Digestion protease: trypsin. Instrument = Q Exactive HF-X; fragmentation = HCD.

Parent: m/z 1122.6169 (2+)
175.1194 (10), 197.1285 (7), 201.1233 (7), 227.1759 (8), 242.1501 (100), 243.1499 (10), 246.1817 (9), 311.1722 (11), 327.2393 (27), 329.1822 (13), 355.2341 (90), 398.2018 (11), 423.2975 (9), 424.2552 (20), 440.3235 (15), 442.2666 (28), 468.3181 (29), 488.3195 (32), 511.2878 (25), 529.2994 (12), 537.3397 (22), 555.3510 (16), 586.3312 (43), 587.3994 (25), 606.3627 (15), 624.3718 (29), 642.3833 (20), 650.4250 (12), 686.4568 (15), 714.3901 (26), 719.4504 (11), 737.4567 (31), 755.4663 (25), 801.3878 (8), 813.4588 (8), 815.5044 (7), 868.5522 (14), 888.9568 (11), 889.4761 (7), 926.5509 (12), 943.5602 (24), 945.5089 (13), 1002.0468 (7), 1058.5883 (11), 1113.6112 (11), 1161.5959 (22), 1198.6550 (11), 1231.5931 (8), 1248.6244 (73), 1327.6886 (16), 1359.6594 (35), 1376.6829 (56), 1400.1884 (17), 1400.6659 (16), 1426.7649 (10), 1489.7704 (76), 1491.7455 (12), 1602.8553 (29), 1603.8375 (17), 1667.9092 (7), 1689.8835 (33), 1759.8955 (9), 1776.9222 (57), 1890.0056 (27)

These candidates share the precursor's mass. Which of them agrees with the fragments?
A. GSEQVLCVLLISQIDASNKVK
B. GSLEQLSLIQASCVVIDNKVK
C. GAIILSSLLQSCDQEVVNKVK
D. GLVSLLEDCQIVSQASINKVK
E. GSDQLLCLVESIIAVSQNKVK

Choice C (GAIILSSLLQSCDQEVVNKVK). Matched b and y ions stand at 2 for A, 3 for B, 24 for C, 2 for D and 2 for E.

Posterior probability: 99%
Fragment ions:
* 201.12 = LS internal
* 227.18 = II internal
* 242.15 = b3
* 246.18 = y2
* 311.17 = LQS-H2O internal
* 327.24 = a4
* 329.18 = LQS internal
* 355.23 = b4
* 440.32 = a5
* 442.27 = SLLQ internal
* 468.32 = b5
* 488.32 = y4
* 537.34 = b6-H2O
* 555.35 = b6
* 624.37 = b7-H2O
* 642.38 = b7
* 686.46 = y6
* 737.46 = b8-H2O
* 755.47 = b8
* 815.50 = y7
* 868.55 = b9
* 888.96 = y16²⁺
* 943.56 = y8
* 945.51 = y17²⁺
* 1002.05 = y18²⁺
* 1058.59 = y9
* 1113.61 = prec-H2O²⁺
* 1161.60 = y10
* 1231.59 = y11-NH3
* 1248.62 = y11
* 1359.66 = y12-NH3
* 1376.68 = y12
* 1489.77 = y13
* 1602.86 = y14
* 1689.88 = y15
* 1759.90 = y16-NH3
* 1776.92 = y16
* 1890.01 = y17